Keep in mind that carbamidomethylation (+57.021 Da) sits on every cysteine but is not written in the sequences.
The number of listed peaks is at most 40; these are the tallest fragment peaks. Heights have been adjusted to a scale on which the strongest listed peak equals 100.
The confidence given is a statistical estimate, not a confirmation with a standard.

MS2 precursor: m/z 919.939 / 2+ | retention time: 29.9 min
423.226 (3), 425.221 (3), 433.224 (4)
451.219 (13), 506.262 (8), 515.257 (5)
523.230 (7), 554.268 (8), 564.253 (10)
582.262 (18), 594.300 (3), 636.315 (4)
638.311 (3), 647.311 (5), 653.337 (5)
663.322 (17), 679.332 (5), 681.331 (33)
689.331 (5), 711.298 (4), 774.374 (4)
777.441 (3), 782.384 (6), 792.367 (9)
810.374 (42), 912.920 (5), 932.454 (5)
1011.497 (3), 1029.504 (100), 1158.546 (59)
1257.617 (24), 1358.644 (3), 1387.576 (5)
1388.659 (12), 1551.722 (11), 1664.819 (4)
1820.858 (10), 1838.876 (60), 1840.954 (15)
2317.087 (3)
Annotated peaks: {"425.221": "y3", "689.331": "y5", "932.454": "y8", "1029.504": "y9", "515.257": "y9^2", "1158.546": "y10", "1257.617": "y11", "1388.659": "y12", "1551.722": "y13", "1664.819": "y14", "451.219": "b4", "582.262": "b5", "681.331": "b6", "810.374": "b7", "1011.497": "y9-H2O", "564.253": "b5-H2O", "663.322": "b6-H2O", "792.367": "b7-H2O", "423.226": "a4", "554.268": "a5", "653.337": "a6", "782.384": "a7", "1838.876": "precursor"}
Peptide: SSLYMVEPSGVTYSYR
Est. probability: 0.99
Next best: none found
Modified residues: none
Molecular formula: C82H123N19O27S
Monoisotopic mass: 1837.8557 Da
Share of listed intensity explained: 83%
Organism: Phytophthora nicotianae
Stretches of unproven order: S9-V11, T12-Y13, S14-R16

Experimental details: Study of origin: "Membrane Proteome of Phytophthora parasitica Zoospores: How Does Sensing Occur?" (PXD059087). This sample is of Phytophthora nicotianae origin. Recorded for this sample: material: zoospore flagella membrane fraction; time: zoospore stage; medium: V8 liquid medium, then 2% water agar for 7 days, zoospores released in water; extract: membrane-enriched (Mem-PER), SDS-PAGE gel band in-gel tryptic digest. Protein digestion was performed with trypsin. For these measurements the instrument was timsTOF Pro.